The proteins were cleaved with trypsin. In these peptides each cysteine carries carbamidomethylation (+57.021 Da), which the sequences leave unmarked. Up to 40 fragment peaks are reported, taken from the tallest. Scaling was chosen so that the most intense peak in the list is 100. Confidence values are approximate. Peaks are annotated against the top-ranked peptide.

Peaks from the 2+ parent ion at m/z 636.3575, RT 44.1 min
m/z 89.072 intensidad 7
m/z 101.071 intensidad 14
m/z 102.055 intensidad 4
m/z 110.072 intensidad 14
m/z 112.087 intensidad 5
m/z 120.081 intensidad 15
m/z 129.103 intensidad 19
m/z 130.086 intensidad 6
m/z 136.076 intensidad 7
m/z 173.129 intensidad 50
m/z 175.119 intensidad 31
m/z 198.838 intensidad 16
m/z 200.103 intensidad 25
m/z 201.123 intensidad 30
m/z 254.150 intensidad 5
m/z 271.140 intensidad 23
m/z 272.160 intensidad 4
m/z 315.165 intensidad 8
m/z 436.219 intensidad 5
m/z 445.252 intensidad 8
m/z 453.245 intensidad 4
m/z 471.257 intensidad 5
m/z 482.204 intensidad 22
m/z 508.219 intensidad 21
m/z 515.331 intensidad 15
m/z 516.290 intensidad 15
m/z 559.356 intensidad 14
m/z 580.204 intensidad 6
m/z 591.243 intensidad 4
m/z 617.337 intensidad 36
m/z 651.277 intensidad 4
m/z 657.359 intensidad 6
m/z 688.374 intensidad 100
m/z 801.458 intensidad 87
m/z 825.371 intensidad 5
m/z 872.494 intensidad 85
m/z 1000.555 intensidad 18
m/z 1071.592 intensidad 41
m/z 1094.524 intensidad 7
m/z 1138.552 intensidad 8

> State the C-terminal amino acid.
R, arginine.

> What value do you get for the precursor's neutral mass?
1270.700 Da; that is (m/z − 1.00728) times 2.

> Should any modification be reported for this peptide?
No, none.

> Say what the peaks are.
y1	175.119
y4	445.252
y5	516.290
y6	617.337
y7	688.374
y8	801.458
y9	872.494
y10	1000.555
y11	1071.592
b2	201.123
b3	272.160
b5	471.257
b3-H2O	254.150
b5-H2O	453.245
a2	173.129
AQ internal	200.103
AQA internal	271.140
ATAA internal	315.165
imm Q	101.071
imm R-NH3	112.087

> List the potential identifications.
{"TVAQAIATAAQAR": "99%"}

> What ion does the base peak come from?
What appears at m/z 688.374 is y7, namely the last 7 residues (ATAAQAR), charge 1+.

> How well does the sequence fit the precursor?
The m/z should be 636.3570 in theory, so the error is +0.9 ppm.